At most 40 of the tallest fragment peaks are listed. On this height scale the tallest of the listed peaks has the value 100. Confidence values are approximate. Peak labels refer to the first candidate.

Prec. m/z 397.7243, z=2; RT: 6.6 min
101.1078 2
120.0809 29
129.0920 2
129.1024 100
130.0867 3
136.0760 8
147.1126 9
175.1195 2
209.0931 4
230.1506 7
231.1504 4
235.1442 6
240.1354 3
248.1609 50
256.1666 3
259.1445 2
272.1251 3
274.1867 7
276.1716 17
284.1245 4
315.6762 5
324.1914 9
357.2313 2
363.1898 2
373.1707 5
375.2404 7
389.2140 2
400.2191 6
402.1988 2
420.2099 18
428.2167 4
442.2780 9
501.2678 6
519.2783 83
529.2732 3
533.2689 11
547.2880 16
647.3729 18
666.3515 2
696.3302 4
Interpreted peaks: 101.1078 -> immonium K, 120.0809 -> immonium F, 129.1024 -> y1-H2O, 130.0867 -> y1-NH3, 147.1126 -> y1, 230.1506 -> y2-H2O, 248.1609 -> y2, 259.1445 -> b2-NH3, 272.1251 -> internal-VGD, 276.1716 -> b2, 315.6762 -> y6-NH3(2+), 324.1914 -> y6(2+), 357.2313 -> b3-H2O, 363.1898 -> y3, 373.1707 -> internal-VGDT, 375.2404 -> b3, 389.2140 -> parent-NH3(2+), 400.2191 -> internal-KVGD, 402.1988 -> y4-H2O, 420.2099 -> y4, 501.2678 -> y5-H2O, 519.2783 -> y5, 529.2732 -> b5-H2O, 547.2880 -> b5, 647.3729 -> y6
Leading candidate: FKVGDTK (high)
Formula: C36H59N9O11
Intensity explained: 85%
Bonds covered: 6 of 6
Precursor neutral mass: 793.434 Da
Peptide ends: one end was not made by the enzyme

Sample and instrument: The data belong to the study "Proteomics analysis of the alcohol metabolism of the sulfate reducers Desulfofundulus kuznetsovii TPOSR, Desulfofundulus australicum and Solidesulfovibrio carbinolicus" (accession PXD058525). Sample conditions: organism: Desulfofundulus kuznetsovii; strain: TPOSR; material: cells; genotype: wild type; treatment: electron donor: lactate (control); dose: 20 mM; time: mid-exponential phase; setting: 55 °C. Cleaved with trypsin. The instrument was Orbitrap Exploris 480, and the fragmentation method was HCD.